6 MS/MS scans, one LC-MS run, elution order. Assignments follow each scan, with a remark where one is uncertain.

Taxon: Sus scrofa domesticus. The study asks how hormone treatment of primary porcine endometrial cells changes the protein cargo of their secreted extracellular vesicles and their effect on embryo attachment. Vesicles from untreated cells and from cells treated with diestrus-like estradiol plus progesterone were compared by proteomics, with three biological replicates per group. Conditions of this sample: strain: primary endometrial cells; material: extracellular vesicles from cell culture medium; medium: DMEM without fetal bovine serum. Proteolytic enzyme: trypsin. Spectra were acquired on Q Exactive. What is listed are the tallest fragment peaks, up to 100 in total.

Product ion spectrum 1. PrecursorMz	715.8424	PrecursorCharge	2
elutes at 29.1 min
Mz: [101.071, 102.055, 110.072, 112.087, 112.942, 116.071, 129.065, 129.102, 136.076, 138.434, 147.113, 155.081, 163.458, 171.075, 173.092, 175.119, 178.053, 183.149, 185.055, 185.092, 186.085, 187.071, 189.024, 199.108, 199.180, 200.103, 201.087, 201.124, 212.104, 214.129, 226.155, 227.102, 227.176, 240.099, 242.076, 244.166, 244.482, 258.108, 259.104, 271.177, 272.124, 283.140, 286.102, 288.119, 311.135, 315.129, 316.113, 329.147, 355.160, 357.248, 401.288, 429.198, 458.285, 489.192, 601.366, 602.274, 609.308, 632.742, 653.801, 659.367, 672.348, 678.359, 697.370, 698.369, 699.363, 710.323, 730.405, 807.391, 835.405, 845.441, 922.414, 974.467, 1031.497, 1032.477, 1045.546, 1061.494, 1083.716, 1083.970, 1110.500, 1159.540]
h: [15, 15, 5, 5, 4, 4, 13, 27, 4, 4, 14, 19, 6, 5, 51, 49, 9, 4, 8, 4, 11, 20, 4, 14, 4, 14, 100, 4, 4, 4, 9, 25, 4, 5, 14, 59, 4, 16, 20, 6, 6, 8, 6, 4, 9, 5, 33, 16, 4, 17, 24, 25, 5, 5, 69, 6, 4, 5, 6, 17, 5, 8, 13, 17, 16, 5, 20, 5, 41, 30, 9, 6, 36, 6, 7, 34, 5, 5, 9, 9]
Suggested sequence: AEAGAGEDASSQLPK
How sure: secure
Competing matches: none
Marked peaks:
- b2, 201.087
- y2, 244.166
- a2, 173.092
- y10, 1031.497
- int EDA, 316.113
- y8, 845.441
- y1-H2O, 129.102
- y7, 730.405
- y6, 659.367
- y3, 357.248
- int EAG, 258.108
- b4, 329.147
- immonium Q, 101.071
- immonium E, 102.055
- y1, 147.113
- int AGA, 200.103
- int GAG, 186.085
- b4-H2O, 311.135
- y2-H2O, 226.155
- y12, 1159.540
- b3, 272.124
- y9, 974.467
- int EAG-H2O, 240.099
- int GAGE, 315.129

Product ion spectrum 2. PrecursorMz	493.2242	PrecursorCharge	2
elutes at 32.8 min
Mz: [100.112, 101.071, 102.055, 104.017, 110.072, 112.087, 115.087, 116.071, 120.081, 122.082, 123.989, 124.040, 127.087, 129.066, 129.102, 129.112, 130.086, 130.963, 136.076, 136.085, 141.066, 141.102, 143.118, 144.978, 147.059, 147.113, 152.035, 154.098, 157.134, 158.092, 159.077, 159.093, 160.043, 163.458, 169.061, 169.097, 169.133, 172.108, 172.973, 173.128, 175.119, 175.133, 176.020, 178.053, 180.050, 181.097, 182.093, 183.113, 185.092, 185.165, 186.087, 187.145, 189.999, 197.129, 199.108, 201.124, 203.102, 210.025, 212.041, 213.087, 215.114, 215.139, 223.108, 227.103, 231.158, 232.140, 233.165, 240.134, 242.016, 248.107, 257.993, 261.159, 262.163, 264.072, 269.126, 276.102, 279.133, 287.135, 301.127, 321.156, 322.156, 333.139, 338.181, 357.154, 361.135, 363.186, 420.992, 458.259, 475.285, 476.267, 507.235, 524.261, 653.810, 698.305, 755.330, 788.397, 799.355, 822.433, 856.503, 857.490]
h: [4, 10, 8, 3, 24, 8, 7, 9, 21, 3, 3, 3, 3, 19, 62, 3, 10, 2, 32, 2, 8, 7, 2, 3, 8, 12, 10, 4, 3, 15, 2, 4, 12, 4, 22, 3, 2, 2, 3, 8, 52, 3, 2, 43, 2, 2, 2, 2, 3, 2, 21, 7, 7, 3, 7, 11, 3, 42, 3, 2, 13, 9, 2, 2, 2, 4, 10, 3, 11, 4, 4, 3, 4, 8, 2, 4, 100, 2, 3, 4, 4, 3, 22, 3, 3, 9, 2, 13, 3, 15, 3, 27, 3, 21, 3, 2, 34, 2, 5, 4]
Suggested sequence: GQTC[+71.0371]WYR via the M+1 peak
How sure: favoured
Competing matches: none
Marked peaks:
- y1, 175.119
- y5, 799.355
- immonium Y, 136.076
- y3, 524.261
- y2, 338.181
- b2-NH3, 169.061
- y4, 698.305
- b2, 186.087
- a2, 158.092
- immonium Q, 101.071
- immonium R-NH3, 112.087
- immonium W, 159.093
- y2-NH3, 321.156
- y3-NH3, 507.235
- immonium R, 129.112
- b3, 287.135
- b3-H2O, 269.126

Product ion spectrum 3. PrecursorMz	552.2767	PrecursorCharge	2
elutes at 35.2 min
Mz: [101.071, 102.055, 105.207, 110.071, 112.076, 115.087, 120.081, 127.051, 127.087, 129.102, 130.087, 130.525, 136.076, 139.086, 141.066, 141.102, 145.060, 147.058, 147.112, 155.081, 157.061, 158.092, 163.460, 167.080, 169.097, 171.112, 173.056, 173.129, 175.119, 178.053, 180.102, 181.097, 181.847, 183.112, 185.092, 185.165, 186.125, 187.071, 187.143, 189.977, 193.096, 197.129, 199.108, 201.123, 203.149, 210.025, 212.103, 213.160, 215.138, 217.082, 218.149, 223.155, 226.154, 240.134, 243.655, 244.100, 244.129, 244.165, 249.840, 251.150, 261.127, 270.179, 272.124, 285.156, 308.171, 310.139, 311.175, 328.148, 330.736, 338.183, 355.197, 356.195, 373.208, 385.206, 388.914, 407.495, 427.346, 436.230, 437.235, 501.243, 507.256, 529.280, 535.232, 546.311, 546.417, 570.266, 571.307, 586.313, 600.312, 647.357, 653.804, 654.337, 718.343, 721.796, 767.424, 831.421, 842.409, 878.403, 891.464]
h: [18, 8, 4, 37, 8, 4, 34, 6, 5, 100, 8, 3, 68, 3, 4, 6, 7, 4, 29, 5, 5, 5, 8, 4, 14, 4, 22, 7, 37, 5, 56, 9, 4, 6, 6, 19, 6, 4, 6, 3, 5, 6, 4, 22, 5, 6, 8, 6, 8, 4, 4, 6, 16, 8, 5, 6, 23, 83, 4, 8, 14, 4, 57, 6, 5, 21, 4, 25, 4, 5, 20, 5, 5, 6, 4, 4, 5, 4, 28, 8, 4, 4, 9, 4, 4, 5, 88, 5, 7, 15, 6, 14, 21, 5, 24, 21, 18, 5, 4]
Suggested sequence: DGVLM[Oxidation]PTEPK via the M+1 peak
How sure: secure
Competing matches: none
Marked peaks:
- y1-H2O, 129.102
- y5, 571.307
- y2, 244.165
- b3, 272.124
- y1, 147.112
- int PTE, 328.148
- y7-CH4SO, 767.424
- a3, 244.129
- b2, 173.056
- y6, 718.343
- y7, 831.421
- int PTE-H2O, 310.139
- y3-H2O, 355.197
- y2-H2O, 226.154
- y1-NH3, 130.087
- immonium E, 102.055
- a2, 145.060
- b4, 385.206
- y3, 373.208
- int GVL, 270.179

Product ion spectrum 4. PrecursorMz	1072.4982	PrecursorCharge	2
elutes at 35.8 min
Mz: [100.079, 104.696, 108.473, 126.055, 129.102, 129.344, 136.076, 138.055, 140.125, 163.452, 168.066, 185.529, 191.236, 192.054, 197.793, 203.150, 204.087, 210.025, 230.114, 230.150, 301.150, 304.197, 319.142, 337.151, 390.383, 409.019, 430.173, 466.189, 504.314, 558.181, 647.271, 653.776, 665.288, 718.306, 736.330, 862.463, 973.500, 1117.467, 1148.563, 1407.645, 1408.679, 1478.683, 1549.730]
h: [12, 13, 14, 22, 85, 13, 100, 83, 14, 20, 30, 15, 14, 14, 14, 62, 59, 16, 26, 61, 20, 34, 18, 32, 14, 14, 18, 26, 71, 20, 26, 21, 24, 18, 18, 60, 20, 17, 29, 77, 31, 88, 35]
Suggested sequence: KSWM[+15.9949]EGLTLQDYSEHC[+71.0371]K via the M+2 peak
How sure: uncertain
Competing matches: GGSYTQAAGSDSDQGSDVSLIK via the M+1 peak, outside chance
More than one peptide fits the precursor and some of the fragments.
Marked peaks, assuming the first:
- immonium Y, 136.076
- y1-H2O, 129.102
- y11, 1407.645

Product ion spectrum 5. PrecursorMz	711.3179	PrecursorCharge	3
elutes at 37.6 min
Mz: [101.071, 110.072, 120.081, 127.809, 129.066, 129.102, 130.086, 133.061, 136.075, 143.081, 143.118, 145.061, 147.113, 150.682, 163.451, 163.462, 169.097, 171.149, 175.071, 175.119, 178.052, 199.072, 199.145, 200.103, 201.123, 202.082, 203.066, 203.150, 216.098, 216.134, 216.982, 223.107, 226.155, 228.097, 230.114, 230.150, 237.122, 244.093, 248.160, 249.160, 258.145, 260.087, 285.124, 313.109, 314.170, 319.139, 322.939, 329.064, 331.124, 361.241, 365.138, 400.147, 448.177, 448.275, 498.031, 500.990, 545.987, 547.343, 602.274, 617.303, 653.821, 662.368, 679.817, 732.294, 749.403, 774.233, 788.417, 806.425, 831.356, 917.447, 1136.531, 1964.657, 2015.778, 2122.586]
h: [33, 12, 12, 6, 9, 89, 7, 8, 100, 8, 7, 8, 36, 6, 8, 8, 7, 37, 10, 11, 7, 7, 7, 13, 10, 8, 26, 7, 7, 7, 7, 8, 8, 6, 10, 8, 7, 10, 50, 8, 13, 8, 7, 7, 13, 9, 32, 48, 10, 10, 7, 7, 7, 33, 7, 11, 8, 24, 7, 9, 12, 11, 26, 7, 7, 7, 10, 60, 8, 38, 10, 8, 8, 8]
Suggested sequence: GGSYTQAAGSDSDQGSDVSLTK via the M+1 peak
How sure: probable
Competing matches: GGSYTQ[Deamidated]AAGSDSDQGSDVSLTK, outside chance
Deamidation and a 13C precursor both add about 1 Da.
Marked peaks, assuming the first:
- immonium Y, 136.075
- y1-H2O, 129.102
- y8, 806.425
- y2, 248.160
- y9-NH3, 917.447
- y1, 147.113
- immonium Q, 101.071
- y4, 448.275
- y5, 547.343
- int AAG, 200.103
- y6, 662.368
- y11, 1136.531
- y3, 361.241
- y8-H2O, 788.417
- int SDQ, 331.124
- int GSD, 260.087
- b3, 202.082
- y2-H2O, 230.150
- y7, 749.403
- y1-NH3, 130.086
- b5-H2O, 448.177
- int AGS, 216.098

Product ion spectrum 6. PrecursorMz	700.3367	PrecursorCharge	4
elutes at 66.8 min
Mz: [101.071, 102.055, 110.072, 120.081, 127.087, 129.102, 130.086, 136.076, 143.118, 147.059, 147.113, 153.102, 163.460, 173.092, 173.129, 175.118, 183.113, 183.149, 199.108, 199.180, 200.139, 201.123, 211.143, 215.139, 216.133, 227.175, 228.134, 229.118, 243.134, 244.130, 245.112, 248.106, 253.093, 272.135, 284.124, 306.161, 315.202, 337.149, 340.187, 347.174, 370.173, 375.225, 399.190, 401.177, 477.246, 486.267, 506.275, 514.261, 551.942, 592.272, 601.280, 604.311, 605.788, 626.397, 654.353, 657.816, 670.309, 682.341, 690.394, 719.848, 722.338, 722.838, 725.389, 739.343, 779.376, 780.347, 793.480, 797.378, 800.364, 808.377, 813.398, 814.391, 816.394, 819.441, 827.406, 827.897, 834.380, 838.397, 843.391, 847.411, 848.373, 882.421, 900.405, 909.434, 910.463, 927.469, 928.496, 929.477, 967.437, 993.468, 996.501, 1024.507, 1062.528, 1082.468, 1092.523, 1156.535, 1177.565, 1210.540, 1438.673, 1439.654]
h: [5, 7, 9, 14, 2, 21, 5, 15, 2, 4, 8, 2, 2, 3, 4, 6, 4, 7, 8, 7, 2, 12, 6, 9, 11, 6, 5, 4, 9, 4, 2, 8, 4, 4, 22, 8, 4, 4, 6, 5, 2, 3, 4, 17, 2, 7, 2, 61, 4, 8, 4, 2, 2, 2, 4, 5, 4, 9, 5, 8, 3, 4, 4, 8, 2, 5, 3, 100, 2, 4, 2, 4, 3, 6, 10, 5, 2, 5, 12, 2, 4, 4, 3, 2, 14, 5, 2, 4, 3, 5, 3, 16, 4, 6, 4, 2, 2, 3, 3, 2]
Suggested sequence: RDELPADLNPLEH[+15.9949]DFVEDKEVC[+71.0371]K
How sure: outside chance
Competing matches: RDELPADLNP[+15.9949]LEHDFVEDKEVC[+71.0371]K, outside chance
These differ only in where the modification sits.
Marked peaks, assuming the first:
- b7, 797.378
- b4, 514.261
- int PAD, 284.124
- y1-H2O, 129.102
- b3, 401.177
- b9, 1024.507
- immonium F, 120.081
- b8, 910.463
- int DL-CO, 201.123
- int DK-CO, 216.133
- int EL, 243.134
- immonium H, 110.072
- int EL-CO, 215.139
- y1, 147.113
- b5++, 306.161
- int LP-CO, 183.149
- a4, 486.267
- immonium E, 102.055
- int ELP, 340.187
- int LP, 211.143
- int LN, 228.134
- b7-NH3, 780.347
- y1-NH3, 130.086
- b7++, 399.190
- int DL, 229.118
- int DK, 244.130
- b2, 272.135
- b14++, 816.394
- b7-H2O, 779.376
- int LN-CO, 200.139